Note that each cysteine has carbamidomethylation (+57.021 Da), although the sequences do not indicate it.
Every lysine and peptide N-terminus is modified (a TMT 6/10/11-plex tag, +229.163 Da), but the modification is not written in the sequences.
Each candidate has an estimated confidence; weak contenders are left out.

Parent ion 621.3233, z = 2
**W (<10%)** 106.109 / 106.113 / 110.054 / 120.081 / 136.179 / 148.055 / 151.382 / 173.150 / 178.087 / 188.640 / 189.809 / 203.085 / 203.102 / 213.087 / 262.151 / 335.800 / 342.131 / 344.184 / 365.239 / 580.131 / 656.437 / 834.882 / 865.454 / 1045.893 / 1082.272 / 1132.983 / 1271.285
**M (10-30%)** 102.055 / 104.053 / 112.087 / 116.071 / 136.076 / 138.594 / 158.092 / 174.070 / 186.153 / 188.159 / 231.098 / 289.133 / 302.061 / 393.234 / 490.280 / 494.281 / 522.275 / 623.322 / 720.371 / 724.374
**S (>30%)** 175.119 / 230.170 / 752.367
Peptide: YETELAMR
Reliability: 99%
Next best: none found
PTMs: only the fixed ones | Monoisotopic mass: 1240.6325 Da | Mass error: -0.3 ppm | Bond coverage: 6 of 7 | Taxon: Homo sapiens | Order not fixed by the main ion series: A6-M7
Fragment assignments: 102.055 imm. E | 104.053 imm. M | 112.087 imm. R-NH3 | 136.076 imm. Y | 158.092 y1-NH3 | 175.119 y1 | 203.085 internal AM | 203.102 internal ET-CO | 213.087 internal ET-H2O | 230.170 tag ion | 231.098 internal ET | 289.133 y2-NH3 | 344.184 internal TEL | 365.239 a1 | 393.234 b1 | 490.280 y4 | 494.281 a2 | 522.275 b2 | 623.322 b3 | 720.371 y6 | 724.374 a4 | 752.367 b4 | 865.454 b5

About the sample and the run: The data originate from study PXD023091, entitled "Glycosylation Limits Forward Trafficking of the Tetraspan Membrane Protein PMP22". The analysed material came from Homo sapiens. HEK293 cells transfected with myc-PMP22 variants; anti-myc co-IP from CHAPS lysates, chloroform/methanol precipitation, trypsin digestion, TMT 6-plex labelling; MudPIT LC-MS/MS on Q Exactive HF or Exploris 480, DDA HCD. Sample details: strain: HEK293; material: cell lysate; treatment: anti-myc co-immunoprecipitation (PMP22 bait); extract: anti-myc immunoprecipitate; method: TMT 6-plex, MudPIT LC-MS/MS. The proteins underwent trypsin digestion. Fragmentation: HCD.